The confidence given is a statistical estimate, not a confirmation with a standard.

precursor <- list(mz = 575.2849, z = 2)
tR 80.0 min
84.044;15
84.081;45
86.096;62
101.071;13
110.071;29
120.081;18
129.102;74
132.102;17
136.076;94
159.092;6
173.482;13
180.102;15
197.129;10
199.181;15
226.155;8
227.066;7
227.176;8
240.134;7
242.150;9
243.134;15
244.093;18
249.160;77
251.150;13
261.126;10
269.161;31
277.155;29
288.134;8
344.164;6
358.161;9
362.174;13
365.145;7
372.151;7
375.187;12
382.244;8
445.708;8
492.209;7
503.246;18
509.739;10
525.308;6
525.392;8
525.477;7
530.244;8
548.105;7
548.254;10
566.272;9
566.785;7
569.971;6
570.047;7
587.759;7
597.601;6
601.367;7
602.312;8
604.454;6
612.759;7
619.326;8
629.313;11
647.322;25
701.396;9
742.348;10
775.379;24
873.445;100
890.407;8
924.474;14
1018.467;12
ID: LM[+15.9949]TWVQDQL - 99%
Calculated monoisotopic mass: 1148.5536 Da
Bond coverage: 7 of 8
Measured neutral mass: 1148.555 Da
Fragment ions: imm. Q-NH3 at 84.044, imm. L/I at 86.096, imm. Q at 101.071, y1 at 132.102, imm. W at 159.092, b2-CH4SO at 197.129, y2-H2O at 242.150, y2-NH3 at 243.134, b2 at 261.126, b3-H2O at 344.164, y3-NH3 at 358.161, b3 at 362.174, internal-QDQ at 372.151, y3 at 375.187, y4 at 503.246, b4-H2O at 530.244, b4 at 548.254, y5 at 602.312, a5 at 619.326, b5-H2O at 629.313, b5 at 647.322, b6 at 775.379, b7 at 890.407, b8 at 1018.467

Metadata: The sample originates from Homo sapiens. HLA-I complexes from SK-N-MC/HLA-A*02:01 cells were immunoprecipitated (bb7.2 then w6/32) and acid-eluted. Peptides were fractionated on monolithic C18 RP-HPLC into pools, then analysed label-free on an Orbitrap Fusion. Experimental condition: run type: fraction series; strain: SK-N-MC expressing HLA-A*02:01; material: cells; health: Ewing sarcoma; treatment: interferon gamma; dose: 100 IU/mL; time: 24 h; extract: HLA class I peptides (bb7.2 immunoprecipitation); fraction: 7. Was there a digestion step? No, the peptides were measured without protease treatment. MS2 spectra: HCD, acquired on Orbitrap Fusion.